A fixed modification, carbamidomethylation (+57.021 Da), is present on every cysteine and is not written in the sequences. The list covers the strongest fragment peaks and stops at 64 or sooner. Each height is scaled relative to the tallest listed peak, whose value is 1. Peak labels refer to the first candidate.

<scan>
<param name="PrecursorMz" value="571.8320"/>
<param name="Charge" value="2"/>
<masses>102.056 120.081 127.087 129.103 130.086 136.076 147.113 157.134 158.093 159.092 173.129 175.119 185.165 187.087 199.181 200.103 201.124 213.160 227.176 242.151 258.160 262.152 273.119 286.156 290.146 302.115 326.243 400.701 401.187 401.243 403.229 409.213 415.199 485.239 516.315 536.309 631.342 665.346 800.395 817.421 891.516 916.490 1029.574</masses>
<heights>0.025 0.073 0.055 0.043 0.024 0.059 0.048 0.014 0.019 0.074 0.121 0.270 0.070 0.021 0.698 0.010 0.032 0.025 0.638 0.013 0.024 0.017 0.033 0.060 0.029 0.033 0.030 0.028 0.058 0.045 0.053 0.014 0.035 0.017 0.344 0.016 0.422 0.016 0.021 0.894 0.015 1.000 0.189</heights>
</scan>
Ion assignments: y1 (175.119), y2 (290.146), y3 (403.229), y4 (516.315), y5 (631.342), y6 (817.421), y6(2+) (409.213), y7 (916.490), y8 (1029.574), b2 (227.176), b3 (326.243), y1-17 (158.093), y2-17 (273.119), y6-17 (800.395), y6-17(2+) (400.701), a2 (199.181), int. LV-28 (185.165), int. LV (213.160), int. VW-28 (258.160), int. VW (286.156), int. WD (302.115), int. WDL (415.199), W immonium (159.092)
Candidate: ILVWDLLDR
Est. probability: 99%
Formula: C54H87N13O14 | Mass error: -0.1 ppm | Explained intensity: 87% | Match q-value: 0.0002 | Protein: Uncharacterized protein (Tb11.18.0003, Q386T2) | Position in protein: 637-645

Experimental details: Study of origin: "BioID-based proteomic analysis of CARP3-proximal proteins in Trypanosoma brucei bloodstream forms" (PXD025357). Source organism: Trypanosoma brucei. Conditions of this sample: material: cells; time: bloodstream form. Digestion of the proteins employed trypsin. Source instrument: Q Exactive. Fragment peaks have been charge-reduced to 1+ wherever their charge could be determined.